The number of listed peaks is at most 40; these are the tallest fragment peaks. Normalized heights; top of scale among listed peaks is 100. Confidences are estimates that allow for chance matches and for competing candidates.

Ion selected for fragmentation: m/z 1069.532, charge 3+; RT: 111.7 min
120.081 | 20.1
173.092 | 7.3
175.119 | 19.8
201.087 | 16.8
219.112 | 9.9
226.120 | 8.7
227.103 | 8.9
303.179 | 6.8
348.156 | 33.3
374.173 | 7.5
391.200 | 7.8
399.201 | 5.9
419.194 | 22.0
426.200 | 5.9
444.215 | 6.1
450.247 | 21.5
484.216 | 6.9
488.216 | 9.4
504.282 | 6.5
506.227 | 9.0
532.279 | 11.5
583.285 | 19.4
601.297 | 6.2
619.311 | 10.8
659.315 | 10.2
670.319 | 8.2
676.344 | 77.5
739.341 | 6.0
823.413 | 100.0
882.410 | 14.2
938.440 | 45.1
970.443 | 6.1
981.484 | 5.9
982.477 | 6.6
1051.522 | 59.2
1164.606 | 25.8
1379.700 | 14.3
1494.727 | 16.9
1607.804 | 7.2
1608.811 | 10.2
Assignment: AEFALSPQGSNVGNQVIDSQILDFPEFQR
Confidence: high
Next best: -
Modifications: none; Monoisotopic mass: 3205.5680 Da; Bonds covered: 16 of 28; Source protein: PROP1-like PPR domain-containing protein (KIW84_074136, A0A9D4ZY80); Position in protein: 112-140; Measured neutral mass: 3205.574 Da; Order not fixed by the main ion series: A1-E2, P7-V16, S19-Q20, P25-E26
Marked peaks: F immonium (120.081), a(2) (173.092), y(1) (175.119), b(2) (201.087), int FA (219.112), int PQ (226.120), int PE (227.103), y(2) (303.179), b(3) (348.156), int FPE (374.173), a(4) (391.200), int VGNQ (399.201), b(4) (419.194), y(3) (450.247), int PQGSN (484.216), a(5) (504.282), b(5) (532.279), int PQGSNV (583.285), b(6)-H2O (601.297), b(6) (619.311), y(5)-NH3 (659.315), y(5) (676.344), y(6) (823.413), y(7) (938.440), y(8) (1051.522), y(9) (1164.606), y(11) (1379.700), y(12) (1494.727), y(13) (1607.804), y(13) 13C (1608.811)

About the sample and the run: The sample was taken from Lathyrus oleraceus. Sample conditions: material: chloroplast membrane fraction; extract: sucrose gradient membrane fraction, in-gel tryptic digest. Protein digestion was performed with trypsin. MS instrument: Orbitrap Eclipse.